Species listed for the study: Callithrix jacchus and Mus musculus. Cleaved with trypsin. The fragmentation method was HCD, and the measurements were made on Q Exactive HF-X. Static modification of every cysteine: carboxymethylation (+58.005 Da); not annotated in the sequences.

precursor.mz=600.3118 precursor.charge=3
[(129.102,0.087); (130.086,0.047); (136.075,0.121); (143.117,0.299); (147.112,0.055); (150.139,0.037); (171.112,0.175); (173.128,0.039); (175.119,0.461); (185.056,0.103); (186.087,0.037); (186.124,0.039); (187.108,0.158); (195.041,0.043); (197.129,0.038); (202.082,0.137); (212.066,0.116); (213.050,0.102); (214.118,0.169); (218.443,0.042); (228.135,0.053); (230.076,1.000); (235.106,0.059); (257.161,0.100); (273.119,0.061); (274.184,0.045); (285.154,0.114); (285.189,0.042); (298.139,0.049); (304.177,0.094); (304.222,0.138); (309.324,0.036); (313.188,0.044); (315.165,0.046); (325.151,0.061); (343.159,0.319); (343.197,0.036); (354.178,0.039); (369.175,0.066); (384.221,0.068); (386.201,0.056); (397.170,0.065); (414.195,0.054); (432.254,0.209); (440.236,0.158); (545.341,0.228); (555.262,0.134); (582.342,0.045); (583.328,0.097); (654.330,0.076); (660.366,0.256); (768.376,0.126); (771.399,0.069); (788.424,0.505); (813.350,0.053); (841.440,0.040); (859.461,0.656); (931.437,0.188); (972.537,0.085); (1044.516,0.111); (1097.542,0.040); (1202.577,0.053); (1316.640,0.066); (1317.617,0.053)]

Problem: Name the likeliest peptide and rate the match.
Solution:
1. VAGGVVNSALYNVDAGHR [very strong]

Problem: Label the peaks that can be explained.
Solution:
  136.075 Y immonium
  143.117 a2
  171.112 b2
  175.119 y1
  186.087 int AGG
  214.118 int GGV
  228.135 b3
  257.161 a4
  273.119 int NSA
  285.154 b4
  313.188 int VVN
  343.159 int VDAG
  384.221 b5
  386.201 int NSAL
  440.236 y4
  555.262 y5
  654.330 y6
  768.376 y7
  931.437 y8
  1044.516 y9
  1097.542 y10-H2O
  1202.577 y11
  1316.640 y12

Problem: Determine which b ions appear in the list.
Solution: b2, b3, b4 and b5.